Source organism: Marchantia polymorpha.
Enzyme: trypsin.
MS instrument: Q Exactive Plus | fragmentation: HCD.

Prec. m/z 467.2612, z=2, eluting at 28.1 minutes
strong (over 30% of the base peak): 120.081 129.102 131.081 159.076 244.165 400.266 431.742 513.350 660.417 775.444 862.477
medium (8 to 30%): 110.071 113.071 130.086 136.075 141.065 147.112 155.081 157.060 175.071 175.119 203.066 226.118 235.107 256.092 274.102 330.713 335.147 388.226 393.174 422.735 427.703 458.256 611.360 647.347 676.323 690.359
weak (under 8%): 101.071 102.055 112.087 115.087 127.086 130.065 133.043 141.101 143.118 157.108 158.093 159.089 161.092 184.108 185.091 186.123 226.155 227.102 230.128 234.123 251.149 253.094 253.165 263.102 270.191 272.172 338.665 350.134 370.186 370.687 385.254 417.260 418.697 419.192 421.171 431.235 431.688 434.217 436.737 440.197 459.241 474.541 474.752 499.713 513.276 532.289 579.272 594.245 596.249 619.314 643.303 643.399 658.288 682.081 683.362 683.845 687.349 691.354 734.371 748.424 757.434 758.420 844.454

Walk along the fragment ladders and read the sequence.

The 2+ precursor ion, m/z 467.2612, has neutral mass 932.508 Da.

Start at 19.018 (water plus a proton) and follow the y series from the C-terminus:
y1 147.112: +128.094 = K
y2 244.165: +97.053 = P
y3 400.266: +156.101 = R
y4 513.350: +113.084 = L/I
y5 660.417: +147.067 = F
y6 775.444: +115.027 = D
y7 862.477: +87.033 = S
MH+ minus the last y ion: 71.04 = A

The b series goes from the N-terminus, and its starting value is a proton (1.007):
b2 159.076: +158.069 = possibly A + S, or G + T
b3 274.102: +115.026 = D
b4 421.171: +147.069 = F
b6 690.359: +269.188 = possibly L/I + R
What is left from the last b ion to MH+ less water: 225.15 = possibly K + P

The assignment is ASDFLRPK, and calculation gives its mass as 932.508 Da. The masses do not tell L from I, so that choice is not read from the ladders.

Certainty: confident
Fragment assignments:
m/z 775.444: y6
m/z 660.417: y5
m/z 513.350: y4
m/z 431.742: y7 2+
m/z 131.081: a2
m/z 159.076: b2
m/z 129.102: y1-H2O
m/z 120.081: imm F
m/z 862.477: y7
m/z 400.266: y3
m/z 244.165: y2
m/z 256.092: b3-H2O
m/z 274.102: b3
m/z 330.713: y5 2+
m/z 147.112: y1
m/z 388.226: y6 2+
m/z 141.065: b2-H2O
m/z 235.107: DF-CO internal
m/z 690.359: b6
m/z 130.086: y1-NH3
m/z 458.256: precursor-H2O 2+
m/z 203.066: SD internal
m/z 393.174: a4
m/z 175.071: SD-CO internal
m/z 422.735: y7-H2O 2+
m/z 758.420: y6-NH3
m/z 226.155: y2-H2O
m/z 417.260: FLR internal
m/z 112.087: imm R-NH3
m/z 263.102: DF internal
m/z 757.434: y6-H2O
m/z 350.134: SDF internal
m/z 532.289: DFLR internal
m/z 421.171: b4
m/z 270.191: LR internal